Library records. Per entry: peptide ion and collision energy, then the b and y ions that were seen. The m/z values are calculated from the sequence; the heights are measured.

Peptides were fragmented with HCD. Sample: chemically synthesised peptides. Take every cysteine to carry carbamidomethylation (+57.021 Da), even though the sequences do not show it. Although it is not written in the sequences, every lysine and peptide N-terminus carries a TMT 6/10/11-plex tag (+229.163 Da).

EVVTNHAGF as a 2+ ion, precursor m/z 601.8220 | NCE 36
productMz = 772.440 rel = 100.0 assignment = b5; productMz = 455.253 rel = 26.0 assignment = b6^2; productMz = 658.397 rel = 24.0 assignment = b4; productMz = 557.350 rel = 18.0 assignment = b3; productMz = 458.281 rel = 13.0 assignment = b2
productMz = 490.772 rel = 9.0 assignment = b7^2; productMz = 359.213 rel = 6.0 assignment = b1; productMz = 519.282 rel = 6.0 assignment = b8^2; productMz = 431.204 rel = 4.0 assignment = y4; productMz = 166.086 rel = 3.0 assignment = y1
productMz = 223.108 rel = 3.0 assignment = y2; productMz = 909.499 rel = 2.0 assignment = b6; productMz = 294.145 rel = 1.0 assignment = y3

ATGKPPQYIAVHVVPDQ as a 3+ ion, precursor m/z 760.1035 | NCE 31
productMz = 792.979 rel = 100.0 assignment = b11^2; productMz = 743.445 rel = 65.0 assignment = b10^2; productMz = 359.156 rel = 58.0 assignment = y3; productMz = 861.509 rel = 35.0 assignment = b12^2; productMz = 707.927 rel = 17.0 assignment = b9^2
productMz = 911.043 rel = 17.0 assignment = b13^2; productMz = 262.103 rel = 16.0 assignment = y2; productMz = 651.385 rel = 16.0 assignment = b8^2; productMz = 147.076 rel = 12.0 assignment = y1; productMz = 960.577 rel = 11.0 assignment = b14^2
productMz = 458.225 rel = 10.0 assignment = y4; productMz = 569.853 rel = 10.0 assignment = b7^2; productMz = 408.771 rel = 5.0 assignment = b4^2; productMz = 816.534 rel = 5.0 assignment = b4; productMz = 1584.951 rel = 2.0 assignment = b11
productMz = 301.207 rel = 1.0 assignment = b1

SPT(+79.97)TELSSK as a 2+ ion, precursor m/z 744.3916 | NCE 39
productMz = 317.202 rel = 100.0 assignment = b1; productMz = 376.276 rel = 55.0 assignment = y1; productMz = 550.340 rel = 43.0 assignment = y3; productMz = 663.424 rel = 33.0 assignment = y4; productMz = 463.308 rel = 29.0 assignment = y2
productMz = 893.514 rel = 21.0 assignment = y6; productMz = 792.466 rel = 13.0 assignment = y5; productMz = 414.255 rel = 4.0 assignment = b2